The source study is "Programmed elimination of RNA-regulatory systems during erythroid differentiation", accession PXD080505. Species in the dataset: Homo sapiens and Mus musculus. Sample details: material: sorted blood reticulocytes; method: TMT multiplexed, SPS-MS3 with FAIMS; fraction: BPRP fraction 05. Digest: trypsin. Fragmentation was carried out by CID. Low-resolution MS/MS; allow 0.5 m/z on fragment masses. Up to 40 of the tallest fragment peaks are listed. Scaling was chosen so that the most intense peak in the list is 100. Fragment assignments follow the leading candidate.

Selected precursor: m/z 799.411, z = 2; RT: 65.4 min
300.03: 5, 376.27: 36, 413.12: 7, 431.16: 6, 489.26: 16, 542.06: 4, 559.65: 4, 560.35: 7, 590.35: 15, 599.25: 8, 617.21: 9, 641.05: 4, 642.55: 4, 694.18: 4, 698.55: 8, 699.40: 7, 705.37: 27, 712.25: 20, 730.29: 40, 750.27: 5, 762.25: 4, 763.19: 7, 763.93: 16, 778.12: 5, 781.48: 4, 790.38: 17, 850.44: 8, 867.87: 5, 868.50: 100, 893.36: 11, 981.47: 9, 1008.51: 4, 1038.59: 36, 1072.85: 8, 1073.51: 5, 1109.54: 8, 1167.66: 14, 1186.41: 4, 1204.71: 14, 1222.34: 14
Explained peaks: 376.27 = y1 +K(tmt); 489.26 = y2 +L; 590.35 = y3 +T; 705.37 = y4 +D; 868.50 = y5 +Y; 981.47 = y6 +I; 1038.59 = y7 +G; 1167.66 = y8 +E; 641.05 = y9^2 +I; 431.16 = b4; 560.35 = b5 +E; 617.21 = b6 +G; 730.29 = b7 +I; 893.36 = b8 +Y; 1008.51 = b9 +D; 1109.54 = b10 +T; 850.44 = y5-H2O; 300.03 = b3-H2O; 413.12 = b4-H2O; 542.06 = b5-H2O; 599.25 = b6-H2O; 712.25 = b7-H2O; 790.38 = precursor-H2O^2
Hits:
#1 DDSIEGIYDTLK(tmt) - almost certain, 99%
Modifications: a TMT 6/10/11-plex tag on K12; Formula: C67[13C]4H113N14[15N]O26; Theoretical neutral mass: 1596.8086 Da; Share of listed intensity explained: 78%; Cleavages seen: 9 of 11; Observed mass: 1596.807 Da